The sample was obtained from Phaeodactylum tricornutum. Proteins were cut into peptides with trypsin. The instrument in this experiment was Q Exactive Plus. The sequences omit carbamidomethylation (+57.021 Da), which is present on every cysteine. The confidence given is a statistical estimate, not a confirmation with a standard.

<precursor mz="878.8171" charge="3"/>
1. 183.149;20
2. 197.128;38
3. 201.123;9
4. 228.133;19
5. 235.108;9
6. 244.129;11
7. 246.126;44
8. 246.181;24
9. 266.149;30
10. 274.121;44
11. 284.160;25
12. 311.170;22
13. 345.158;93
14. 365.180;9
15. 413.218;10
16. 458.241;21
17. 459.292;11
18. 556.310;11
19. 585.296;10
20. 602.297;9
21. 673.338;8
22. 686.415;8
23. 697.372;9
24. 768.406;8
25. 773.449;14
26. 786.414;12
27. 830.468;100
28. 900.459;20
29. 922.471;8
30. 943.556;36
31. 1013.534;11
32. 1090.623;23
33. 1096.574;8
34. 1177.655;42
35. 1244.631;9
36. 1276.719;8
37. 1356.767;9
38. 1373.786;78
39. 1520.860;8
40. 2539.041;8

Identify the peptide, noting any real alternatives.
1) CLAIGSLANLTFPVSFLGSNLNVVK | 0.99

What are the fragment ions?
y8 = 830.468; b3 = 345.158; y13 = 1373.786; a2 = 246.126; b2 = 274.121; y11 = 1177.655; int. PV = 197.128; y9 = 943.556; int. PVS-H2O = 266.149; int. PVS = 284.160; y2 = 246.181; y10 = 1090.623; b4 = 458.241; b9 = 900.459; int. NL = 228.133; y7 = 773.449; b8 = 786.414; y4 = 459.292; b10 = 1013.534; b7-H2O = 697.372; int. SL = 201.123; b12-NH3 = 1244.631; b6 = 602.297; int. SF = 235.108; y14 = 1520.860; b11-H2O = 1096.574; y6 = 686.415; y12 = 1276.719; b8-H2O = 768.406

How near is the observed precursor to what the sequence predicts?
Error +1.7 ppm vs. calculated m/z 878.8156.

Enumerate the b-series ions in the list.
b2, b3, b4, b6, b8, b9 and b10.

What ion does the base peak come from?
The m/z 830.468 peak is y8, meaning the last 8 residues (GSNLNVVK), charge 1+.

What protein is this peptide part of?
NADH dehydrogenase subunit 11 (nad11-b, F1DGQ3), residues 207 to 231.